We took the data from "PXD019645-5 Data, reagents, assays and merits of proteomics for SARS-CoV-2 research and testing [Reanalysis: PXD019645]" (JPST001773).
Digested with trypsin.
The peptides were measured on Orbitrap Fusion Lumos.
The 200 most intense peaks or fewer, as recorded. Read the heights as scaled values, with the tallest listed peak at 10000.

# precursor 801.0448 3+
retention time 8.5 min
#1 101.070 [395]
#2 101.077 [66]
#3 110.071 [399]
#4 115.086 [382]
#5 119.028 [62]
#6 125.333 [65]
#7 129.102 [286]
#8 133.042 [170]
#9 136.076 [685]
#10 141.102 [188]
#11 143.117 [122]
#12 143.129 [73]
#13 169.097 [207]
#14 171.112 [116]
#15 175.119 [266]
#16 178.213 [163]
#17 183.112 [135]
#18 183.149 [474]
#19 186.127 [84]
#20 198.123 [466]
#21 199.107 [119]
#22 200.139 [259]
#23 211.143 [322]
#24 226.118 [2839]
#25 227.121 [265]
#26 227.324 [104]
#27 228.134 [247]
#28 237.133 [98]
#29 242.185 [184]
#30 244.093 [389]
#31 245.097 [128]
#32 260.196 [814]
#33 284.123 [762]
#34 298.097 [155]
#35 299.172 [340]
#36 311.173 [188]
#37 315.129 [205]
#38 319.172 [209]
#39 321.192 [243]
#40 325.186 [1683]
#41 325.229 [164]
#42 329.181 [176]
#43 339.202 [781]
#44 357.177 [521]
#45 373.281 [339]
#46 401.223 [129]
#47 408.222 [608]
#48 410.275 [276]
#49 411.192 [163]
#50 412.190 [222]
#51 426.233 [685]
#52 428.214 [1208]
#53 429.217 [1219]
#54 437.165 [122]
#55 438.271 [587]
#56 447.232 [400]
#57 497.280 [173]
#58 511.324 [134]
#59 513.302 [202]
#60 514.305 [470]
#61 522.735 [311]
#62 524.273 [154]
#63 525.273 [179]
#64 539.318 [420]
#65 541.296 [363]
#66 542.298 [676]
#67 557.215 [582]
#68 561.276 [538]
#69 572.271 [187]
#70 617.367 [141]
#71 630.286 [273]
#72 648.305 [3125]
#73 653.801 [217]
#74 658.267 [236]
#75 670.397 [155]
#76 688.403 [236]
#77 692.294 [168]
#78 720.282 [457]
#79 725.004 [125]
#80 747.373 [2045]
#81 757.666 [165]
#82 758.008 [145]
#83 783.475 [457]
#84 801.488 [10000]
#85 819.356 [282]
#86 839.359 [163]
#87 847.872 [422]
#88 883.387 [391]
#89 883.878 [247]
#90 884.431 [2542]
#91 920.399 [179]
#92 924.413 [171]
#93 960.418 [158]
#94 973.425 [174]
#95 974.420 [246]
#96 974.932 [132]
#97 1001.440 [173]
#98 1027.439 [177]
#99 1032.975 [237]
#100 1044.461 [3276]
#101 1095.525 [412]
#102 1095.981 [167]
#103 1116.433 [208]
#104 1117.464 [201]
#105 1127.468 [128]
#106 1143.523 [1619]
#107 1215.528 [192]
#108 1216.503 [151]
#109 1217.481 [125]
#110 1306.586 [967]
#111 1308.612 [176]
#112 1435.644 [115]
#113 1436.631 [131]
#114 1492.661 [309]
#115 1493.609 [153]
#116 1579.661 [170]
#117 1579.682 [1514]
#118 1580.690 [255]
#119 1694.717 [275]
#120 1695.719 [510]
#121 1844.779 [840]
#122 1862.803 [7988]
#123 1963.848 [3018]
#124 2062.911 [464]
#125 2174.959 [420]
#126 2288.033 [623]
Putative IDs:
  IPQVTPADSGEYVC(cam)HVSNGAGSR: 99%
Modifications: carbamidomethylation on C14
Chemical formula: C100H157N31O36S
Theoretical neutral mass: 2400.1128 Da
Matched intensity: 67%
Backbone bonds with an ion: 20 of 22
Matched peaks: 101.070 -> imm Q; 110.071 -> imm H; 133.042 -> imm C(cam); 136.076 -> imm Y; 141.102 -> int. PA-28; 169.097 -> int. PA; 171.112 -> int. TP-28; 175.119 -> y1; 183.149 -> a2; 198.123 -> int. PQ-28; 199.107 -> int. TP; 200.139 -> int. QV-28; 211.143 -> b2; 226.118 -> int. PQ; 227.121 -> int. PQ 13C; 228.134 -> int. QV; 237.133 -> int. HV; 284.123 -> int. PAD; 298.097 -> int. C(cam)H; 311.173 -> int. QVT-18; 319.172 -> y3; 321.192 -> b3-18; 325.186 -> int. PQV; 329.181 -> int. QVT; 339.202 -> b3; 410.275 -> a4; 426.233 -> int. PQVT; 429.217 -> y5-18; 437.165 -> int. SGEY; 438.271 -> b4; 447.232 -> y5; 511.324 -> a5; 522.735 -> y10^2+; 539.318 -> b5; 557.215 -> int. PADSGE; 561.276 -> y6; 572.271 -> y11^2+; 630.286 -> y7-18; 648.305 -> y7; 653.801 -> y12^2+; 747.373 -> y8; 819.356 -> b15-17^2+; 839.359 -> y16-17^2+; 847.872 -> y16^2+; 883.387 -> y17^2+; 884.431 -> y9; 973.425 -> y19-18^2+; 1027.439 -> y10-17; 1032.975 -> b20-18^2+; 1044.461 -> y10; 1095.525 -> b11; 1095.981 -> y21^2+; 1143.523 -> y11; 1306.586 -> y12; 1435.644 -> y13; 1492.661 -> y14; 1579.682 -> y15; 1580.690 -> y15 13C; 1694.717 -> y16; 1695.719 -> y16 13C; 1844.779 -> y18-18; 1862.803 -> y18; 1963.848 -> y19; 2062.911 -> y20; 2288.033 -> y22